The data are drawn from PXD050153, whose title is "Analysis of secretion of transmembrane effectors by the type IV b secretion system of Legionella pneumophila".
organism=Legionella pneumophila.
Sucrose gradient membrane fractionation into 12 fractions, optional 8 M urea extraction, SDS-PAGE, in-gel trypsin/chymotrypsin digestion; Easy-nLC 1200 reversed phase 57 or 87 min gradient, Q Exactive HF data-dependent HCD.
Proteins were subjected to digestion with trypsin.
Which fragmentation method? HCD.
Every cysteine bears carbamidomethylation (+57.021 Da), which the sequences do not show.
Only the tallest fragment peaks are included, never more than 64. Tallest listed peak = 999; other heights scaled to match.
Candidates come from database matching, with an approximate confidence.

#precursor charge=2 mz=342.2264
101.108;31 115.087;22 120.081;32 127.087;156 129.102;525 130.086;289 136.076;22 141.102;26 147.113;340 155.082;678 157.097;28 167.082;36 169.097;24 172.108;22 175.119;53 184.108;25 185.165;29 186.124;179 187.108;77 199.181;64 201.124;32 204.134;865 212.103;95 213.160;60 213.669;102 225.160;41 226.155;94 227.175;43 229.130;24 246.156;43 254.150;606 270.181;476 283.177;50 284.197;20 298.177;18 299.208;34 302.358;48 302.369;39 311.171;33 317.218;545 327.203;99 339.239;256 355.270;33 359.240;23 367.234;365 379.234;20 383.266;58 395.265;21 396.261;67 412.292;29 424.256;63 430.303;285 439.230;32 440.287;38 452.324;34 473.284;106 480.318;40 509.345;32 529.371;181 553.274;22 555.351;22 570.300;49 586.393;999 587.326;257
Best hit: PGVIIGK (0.99)
Mods: none
Theoretical neutral mass: 682.4378 Da
Share of listed intensity explained: 82%
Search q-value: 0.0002
Source protein: Small ribosomal subunit protein uS3 (rpsC, Q5ZYN7)
Species: Legionella pneumophila
Fragment assignments: 101.108 = imm(K); 127.087 = a2; 129.102 = y1-18; 130.086 = y1-17; 147.113 = y1; 155.082 = b2; 157.097 = internal GV; 185.165 = internal VI-28; 186.124 = y2-18; 187.108 = y2-17; 199.181 = internal II-28; 204.134 = y2; 213.160 = internal VI; 226.155 = a3; 227.175 = internal II; 254.150 = b3; 270.181 = internal GVI; 284.197 = internal IIG; 299.208 = y3-18; 317.218 = y3; 339.239 = a4; 367.234 = b4; 383.266 = internal GVII; 412.292 = y4-18; 430.303 = y4; 452.324 = a5; 480.318 = b5; 529.371 = y5; 586.393 = y6